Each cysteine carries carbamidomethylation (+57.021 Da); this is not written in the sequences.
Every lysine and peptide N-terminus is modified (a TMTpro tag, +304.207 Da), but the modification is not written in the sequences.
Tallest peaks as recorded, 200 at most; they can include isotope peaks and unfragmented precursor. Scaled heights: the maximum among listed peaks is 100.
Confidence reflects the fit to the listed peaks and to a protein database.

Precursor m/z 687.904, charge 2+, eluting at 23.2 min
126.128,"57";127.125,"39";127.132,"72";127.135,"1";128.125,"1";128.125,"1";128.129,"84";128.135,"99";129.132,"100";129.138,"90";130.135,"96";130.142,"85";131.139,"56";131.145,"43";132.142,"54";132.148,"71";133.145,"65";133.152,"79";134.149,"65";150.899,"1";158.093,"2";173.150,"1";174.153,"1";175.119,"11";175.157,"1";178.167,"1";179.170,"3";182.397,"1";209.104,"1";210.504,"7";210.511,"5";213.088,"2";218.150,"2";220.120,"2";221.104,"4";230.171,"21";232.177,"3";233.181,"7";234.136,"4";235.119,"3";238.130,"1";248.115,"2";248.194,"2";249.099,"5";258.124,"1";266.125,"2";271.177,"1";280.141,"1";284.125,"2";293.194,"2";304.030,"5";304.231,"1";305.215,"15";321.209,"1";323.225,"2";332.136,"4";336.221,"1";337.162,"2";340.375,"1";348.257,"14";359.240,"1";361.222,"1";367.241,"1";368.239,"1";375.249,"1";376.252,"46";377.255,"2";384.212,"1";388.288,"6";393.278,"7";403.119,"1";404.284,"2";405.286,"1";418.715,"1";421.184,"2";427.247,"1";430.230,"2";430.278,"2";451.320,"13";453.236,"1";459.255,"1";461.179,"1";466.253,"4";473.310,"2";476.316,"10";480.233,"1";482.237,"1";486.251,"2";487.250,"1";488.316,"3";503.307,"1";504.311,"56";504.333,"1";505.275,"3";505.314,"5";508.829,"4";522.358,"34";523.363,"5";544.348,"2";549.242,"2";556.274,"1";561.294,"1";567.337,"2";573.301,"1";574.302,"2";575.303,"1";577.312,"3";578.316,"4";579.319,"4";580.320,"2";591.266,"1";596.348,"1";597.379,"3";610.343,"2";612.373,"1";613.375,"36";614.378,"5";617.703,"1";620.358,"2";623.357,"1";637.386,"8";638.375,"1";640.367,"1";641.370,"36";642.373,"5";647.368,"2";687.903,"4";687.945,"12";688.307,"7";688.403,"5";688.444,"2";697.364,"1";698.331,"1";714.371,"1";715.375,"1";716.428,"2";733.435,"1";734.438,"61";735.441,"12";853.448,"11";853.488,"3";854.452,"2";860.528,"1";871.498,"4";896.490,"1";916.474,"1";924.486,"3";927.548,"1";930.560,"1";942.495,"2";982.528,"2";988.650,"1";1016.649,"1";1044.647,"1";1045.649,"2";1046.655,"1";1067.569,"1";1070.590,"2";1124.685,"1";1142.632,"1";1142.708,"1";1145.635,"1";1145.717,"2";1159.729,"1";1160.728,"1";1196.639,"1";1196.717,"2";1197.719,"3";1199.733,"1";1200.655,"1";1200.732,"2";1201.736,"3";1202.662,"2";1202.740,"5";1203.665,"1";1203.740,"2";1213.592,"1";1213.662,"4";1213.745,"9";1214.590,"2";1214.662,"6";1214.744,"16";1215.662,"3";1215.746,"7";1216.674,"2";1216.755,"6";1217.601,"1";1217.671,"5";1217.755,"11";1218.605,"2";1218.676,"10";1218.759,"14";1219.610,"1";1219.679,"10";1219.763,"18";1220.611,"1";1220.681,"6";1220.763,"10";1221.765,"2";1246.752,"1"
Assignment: AQHPDAK
ID confidence: near certain, 99%
Next best: none in contention
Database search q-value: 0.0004
Neutral mass: 1373.793 Da
Stretches of unproven order: none
Fragment annotation: 451.320 y1; 522.358 y2; 637.386 y3; 734.438 y4; 871.498 y5; 376.252 b1; 504.311 b2; 641.370 b3; 853.448 b5; 924.486 b6; 620.358 y3-NH3; 716.428 y4-H2O; 853.488 y5-H2O; 427.247 y5-H2O^2+; 982.528 y6-NH3; 623.357 b3-H2O; 418.715 b5-NH3^2+; 348.257 a1; 476.316 a2; 613.375 a3; 896.490 a6; 687.903 p^2+; 213.088 int. PD; 235.119 int. HP; 238.130 int. QH-CO; 266.125 int. QH; 284.125 int. PDA; 421.184 int. HPDA; 305.215 intact tag; 126.128 reporter; 127.125 reporter; 127.132 reporter; 127.135 reporter; 128.125 reporter; 128.125 reporter; 128.129 reporter; 128.135 reporter; 129.132 reporter; 129.138 reporter; 130.135 reporter; 130.142 reporter; 131.139 reporter; 131.145 reporter; 132.142 reporter; 132.148 reporter; 133.145 reporter; 133.152 reporter; 134.149 reporter; 377.255 b1 M+1; 505.314 b2 M+1; 523.363 y2 M+1; 614.378 a3 M+1; 642.373 b3 M+1; 688.403 p^2+ M+1; 735.441 y4 M+1; 854.452 b5 M+1
Looks chimeric with: KAHAAIR [z=2] - 175.119 y1; 359.240 y3; 430.278 y4; 567.337 y5; 638.375 y6; 1016.649 b4

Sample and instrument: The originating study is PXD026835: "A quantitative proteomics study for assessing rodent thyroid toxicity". The sample originates from Rattus norvegicus. Conditions of this sample: strain: Wistar (RjHan:WI), male; material: liver; fraction: 1. Enzyme: trypsin. The fragmentation method was HCD, and the measurements were made on Q Exactive HF.